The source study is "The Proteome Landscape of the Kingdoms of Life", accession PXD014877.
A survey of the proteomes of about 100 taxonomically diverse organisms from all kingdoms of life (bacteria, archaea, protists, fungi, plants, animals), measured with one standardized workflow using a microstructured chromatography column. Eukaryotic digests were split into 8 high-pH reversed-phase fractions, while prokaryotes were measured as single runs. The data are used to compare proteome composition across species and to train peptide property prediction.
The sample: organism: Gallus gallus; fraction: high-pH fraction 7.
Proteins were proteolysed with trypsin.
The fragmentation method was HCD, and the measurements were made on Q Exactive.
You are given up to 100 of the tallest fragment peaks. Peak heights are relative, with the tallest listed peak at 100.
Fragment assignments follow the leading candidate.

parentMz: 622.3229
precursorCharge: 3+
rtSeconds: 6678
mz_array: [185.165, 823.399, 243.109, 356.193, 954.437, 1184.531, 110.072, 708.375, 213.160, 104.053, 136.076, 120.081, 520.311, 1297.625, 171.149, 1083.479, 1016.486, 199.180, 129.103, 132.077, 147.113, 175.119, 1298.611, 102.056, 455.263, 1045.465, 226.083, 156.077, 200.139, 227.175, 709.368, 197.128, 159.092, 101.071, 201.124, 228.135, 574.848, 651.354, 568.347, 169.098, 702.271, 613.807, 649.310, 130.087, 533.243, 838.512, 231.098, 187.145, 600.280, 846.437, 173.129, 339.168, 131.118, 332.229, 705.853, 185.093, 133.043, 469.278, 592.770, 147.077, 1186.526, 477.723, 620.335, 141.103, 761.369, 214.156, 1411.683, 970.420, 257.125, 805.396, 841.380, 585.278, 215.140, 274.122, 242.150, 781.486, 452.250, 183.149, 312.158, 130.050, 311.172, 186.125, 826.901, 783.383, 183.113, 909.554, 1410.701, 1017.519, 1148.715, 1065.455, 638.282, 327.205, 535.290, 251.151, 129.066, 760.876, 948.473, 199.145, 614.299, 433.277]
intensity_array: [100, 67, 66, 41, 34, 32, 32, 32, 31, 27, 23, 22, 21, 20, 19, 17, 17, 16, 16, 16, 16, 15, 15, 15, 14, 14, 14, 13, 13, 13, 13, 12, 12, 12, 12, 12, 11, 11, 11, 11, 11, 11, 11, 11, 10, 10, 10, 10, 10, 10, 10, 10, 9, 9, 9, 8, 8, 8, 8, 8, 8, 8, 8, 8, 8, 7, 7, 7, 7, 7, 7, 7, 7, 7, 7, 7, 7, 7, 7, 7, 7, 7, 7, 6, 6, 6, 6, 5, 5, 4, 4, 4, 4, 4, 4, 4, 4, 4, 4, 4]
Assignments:
  147.11 y1 +K
  332.23 y2 +K[+57.0215]
  433.28 y3 +T
  520.31 y4 +S
  651.35 y5 +M
  708.38 y6 +G
  823.40 y7 +D
  954.44 y8 +M
  477.72 y8++
  1083.48 y9 +E
  1184.53 y10 +T
  592.77 y10++
  1297.63 y11 +L
  649.31 y11++
  1410.70 y12 +I
  705.85 y12++
  826.90 y14++ +NQ
  213.16 b2 +VI
  327.21 b3 +N
  455.26 b4 +Q
  568.35 b5 +I
  129.10 y1-H2O
  130.09 y1-NH3
  805.40 y7-H2O
  533.24 y9-H2O++
  760.88 y13-H2O++
  761.37 y13-NH3++
  185.17 a2
  187.15 int LT-CO
  197.13 int LT-H2O
  199.18 int IL-CO
  200.14 int IN-CO
  214.16 int QI-CO
  215.14 int LT
  227.18 int IL
  228.14 int IN
  231.10 int TE
  242.15 int QI
  243.11 int NQ
  356.19 int INQ
  469.28 int INQI
  101.07 imm(Q)
  102.06 imm(E)
  104.05 imm(M)
Top hit: VINQILTEMDGMSTK[+57.0215]K
Assignment confidence: probable
Modifications: carbamidomethylation on K15; Theoretical neutral mass: 1863.9434 Da; Error: +1.8 ppm; Intensity explained: 60%; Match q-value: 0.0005; Order not fixed by the main ion series: V1-I2